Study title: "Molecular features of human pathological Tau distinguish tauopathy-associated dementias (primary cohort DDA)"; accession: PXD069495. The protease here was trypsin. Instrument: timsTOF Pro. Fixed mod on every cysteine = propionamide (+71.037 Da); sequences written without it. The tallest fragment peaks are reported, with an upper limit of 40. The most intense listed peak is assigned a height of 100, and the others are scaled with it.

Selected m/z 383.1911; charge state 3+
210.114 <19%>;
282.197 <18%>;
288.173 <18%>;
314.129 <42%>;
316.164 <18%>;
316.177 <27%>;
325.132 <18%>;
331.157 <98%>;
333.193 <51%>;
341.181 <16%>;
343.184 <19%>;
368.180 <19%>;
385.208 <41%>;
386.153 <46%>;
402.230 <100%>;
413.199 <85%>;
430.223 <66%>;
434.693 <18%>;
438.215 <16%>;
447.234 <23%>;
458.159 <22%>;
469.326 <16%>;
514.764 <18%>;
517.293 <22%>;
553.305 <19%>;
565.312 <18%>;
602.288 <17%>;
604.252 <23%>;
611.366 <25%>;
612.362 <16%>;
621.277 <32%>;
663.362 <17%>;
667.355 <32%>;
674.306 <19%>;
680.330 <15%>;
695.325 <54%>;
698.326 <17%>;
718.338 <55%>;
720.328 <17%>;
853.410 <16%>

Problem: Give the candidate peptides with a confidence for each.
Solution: CRVPCNWK, 0.99

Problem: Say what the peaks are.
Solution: [(333.193, "y2"), (447.234, "y3"), (621.277, "y4"), (718.338, "y5"), (331.157, "b2"), (430.223, "b3"), (316.164, "y2-NH3"), (604.252, "y4-NH3"), (314.129, "b2-NH3"), (413.199, "b3-NH3"), (402.230, "a3"), (386.153, "int. PCN")]

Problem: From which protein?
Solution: Midkine (MDK, P21741), residues 70 to 77.